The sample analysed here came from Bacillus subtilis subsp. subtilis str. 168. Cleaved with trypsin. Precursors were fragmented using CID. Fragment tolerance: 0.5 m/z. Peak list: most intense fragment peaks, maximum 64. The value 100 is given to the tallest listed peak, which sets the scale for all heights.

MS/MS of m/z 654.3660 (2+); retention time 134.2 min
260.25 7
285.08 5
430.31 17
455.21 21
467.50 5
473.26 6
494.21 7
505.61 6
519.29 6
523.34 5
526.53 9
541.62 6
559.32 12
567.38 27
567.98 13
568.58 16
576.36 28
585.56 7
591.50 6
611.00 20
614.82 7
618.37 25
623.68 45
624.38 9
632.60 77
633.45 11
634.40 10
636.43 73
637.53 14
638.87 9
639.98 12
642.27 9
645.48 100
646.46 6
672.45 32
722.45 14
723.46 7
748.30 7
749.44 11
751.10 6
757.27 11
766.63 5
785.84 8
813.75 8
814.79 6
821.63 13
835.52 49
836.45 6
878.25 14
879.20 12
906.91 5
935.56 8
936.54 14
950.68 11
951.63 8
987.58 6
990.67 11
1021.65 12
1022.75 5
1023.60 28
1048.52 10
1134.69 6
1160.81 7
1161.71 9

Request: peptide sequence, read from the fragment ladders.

The neutral mass of the precursor (m/z 654.3660, 2+) is 1306.717 Da.

y ladder (C-terminus first), start = water + proton (19.018):
y2 260.25: +241.23 = a gap (could be K/Q + L/I, in either order)
y4 430.31: +170.06 = a gap (could be A + V, or G + L/I, in either order)
y5 559.32: +129.01 = E
y6 672.45: +113.13 = L/I
y7 835.52: +163.07 = Y
y8 936.54: +101.02 = T
y9 1023.60: +87.06 = S
Gap from the last y ion to MH+: 284.12 = a gap (could be F + H, or H + M(+15.99), or K/Q + R, in either order)

b ions read from the N-terminal end; the starting point is a proton (1.007):
b2 285.08: +284.07 = a gap (could be F + H, or H + M(+15.99), or K/Q + R, in either order)
b4 473.26: +188.18 = a gap (could be G + M, or S + T, in either order)
b5 636.43: +163.17 = Y
b6 749.44: +113.01 = L/I
b? 935.56: +186.12 = a gap (could be W, or A + D, or E + G, or S + V, in either order)
b? 1048.52: +112.96 = L/I
b? 1161.71: +113.19 = L/I
Delta (MH+ - H2O - last b): 128.00 = K/Q

The complement of y 430.31 lies 57.14 from b 935.56: G

Partial sequence: [284.07 Da]STYLEGLL(K/Q). Leu and Ile weigh the same, so both are written L.

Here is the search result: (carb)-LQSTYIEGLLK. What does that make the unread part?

Gap 284.07 -> (carb)-LQ (284.148)
Calculated mass 1306.713 Da; observed 1306.717 Da.

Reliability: 90%
Fragment matches: y2 (260.25), y4 (430.31), y5 (559.32), y6 (672.45), y7 (835.52), y8 (936.54), y9 (1023.60), y10^2+ (576.36), b2 (285.08), b4 (473.26), b5 (636.43), b6 (749.44), b8 (935.56), b9 (1048.52), b10 (1161.71), y10-NH3 (1134.69), b4-H2O (455.21), b5-H2O (618.37), parent-H2O^2+ (645.48), b5 M+1 (637.53), y7 M+1 (836.45)